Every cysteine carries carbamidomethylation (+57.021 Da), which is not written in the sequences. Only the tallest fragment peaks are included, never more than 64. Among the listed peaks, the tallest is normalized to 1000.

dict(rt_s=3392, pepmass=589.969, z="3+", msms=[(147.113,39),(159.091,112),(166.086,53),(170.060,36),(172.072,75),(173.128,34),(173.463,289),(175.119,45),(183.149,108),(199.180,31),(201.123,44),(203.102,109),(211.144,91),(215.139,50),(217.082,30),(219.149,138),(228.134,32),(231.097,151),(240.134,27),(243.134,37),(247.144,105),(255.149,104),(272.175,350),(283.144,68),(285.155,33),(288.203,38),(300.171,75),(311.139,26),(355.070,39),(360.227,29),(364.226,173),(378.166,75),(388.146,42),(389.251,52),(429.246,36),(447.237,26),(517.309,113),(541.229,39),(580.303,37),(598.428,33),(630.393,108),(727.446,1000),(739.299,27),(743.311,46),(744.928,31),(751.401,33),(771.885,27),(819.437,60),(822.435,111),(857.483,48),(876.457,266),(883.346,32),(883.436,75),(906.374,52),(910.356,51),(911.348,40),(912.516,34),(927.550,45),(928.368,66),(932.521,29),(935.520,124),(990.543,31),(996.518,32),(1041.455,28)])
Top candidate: TEFYSEGNIPLQTLR
Match confidence: confident
Formula: C79H122N20O26
Monoisotopic mass: 1766.8839 Da
Cleavages seen: 10 of 14
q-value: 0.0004
Assigned peaks:
  727.446 y6
  364.226 y6^2
  231.097 b2
  517.309 y4
  203.102 a2
  630.393 y5
  378.166 b3
  928.368 b8
  389.251 y3
  910.356 b8-H2O
  175.119 y1
  388.146 internal SEGN
  911.348 b8-NH3
  541.229 b4
  288.203 y2
  285.155 internal GNI
  1041.455 b9
  739.299 b6-H2O

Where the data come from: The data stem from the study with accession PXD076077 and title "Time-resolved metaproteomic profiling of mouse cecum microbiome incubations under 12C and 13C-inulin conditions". For digestion, trypsin was used. Instrument: Orbitrap Fusion; fragmentation: HCD.